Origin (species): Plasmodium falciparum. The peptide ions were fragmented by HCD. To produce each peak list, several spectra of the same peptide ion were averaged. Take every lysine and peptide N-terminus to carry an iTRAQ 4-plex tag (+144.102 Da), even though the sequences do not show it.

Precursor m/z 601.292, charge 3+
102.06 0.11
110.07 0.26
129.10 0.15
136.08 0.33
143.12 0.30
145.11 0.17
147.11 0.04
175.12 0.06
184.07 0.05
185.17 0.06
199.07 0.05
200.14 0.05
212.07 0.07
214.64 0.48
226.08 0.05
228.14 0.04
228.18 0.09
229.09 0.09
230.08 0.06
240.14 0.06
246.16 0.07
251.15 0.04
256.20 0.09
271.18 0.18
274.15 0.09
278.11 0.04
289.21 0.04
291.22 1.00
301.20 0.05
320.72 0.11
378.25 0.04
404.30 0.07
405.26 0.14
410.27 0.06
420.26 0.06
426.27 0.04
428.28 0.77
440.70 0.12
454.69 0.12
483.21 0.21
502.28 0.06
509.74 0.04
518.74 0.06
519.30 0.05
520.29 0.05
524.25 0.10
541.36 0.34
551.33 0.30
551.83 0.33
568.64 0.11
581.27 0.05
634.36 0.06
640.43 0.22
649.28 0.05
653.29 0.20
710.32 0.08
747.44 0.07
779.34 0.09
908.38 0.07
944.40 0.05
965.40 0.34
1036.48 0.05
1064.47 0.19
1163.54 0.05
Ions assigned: y1 = 291.22; y2 = 428.28; y2^2+ = 214.64; y3 = 541.36; y3^2+ = 271.18; y4 = 640.43; y4^2+ = 320.72; b1 = 274.15; b3 = 524.25; b4 = 653.29; b5 = 710.32; y2-H2O = 410.27; b6-H3PO4 = 779.34; b7-H3PO4 = 908.38; b8-H3PO4 = 965.40; b9-H3PO4 = 1064.47; b10-H3PO4 = 1163.54; a1 = 246.16; prec-H3PO4^3+ = 568.64; internal IH = 251.15; E immonium = 102.06; H immonium = 110.07; Y immonium = 136.08; cleaved tag = 145.11
ID: ESYEGS(ph)EGVVIHK (confidence 99%)
PTMs: phosphorylation on S6
Theoretical neutral mass: 1800.8539 Da
Backbone bonds with an ion: 8 of 12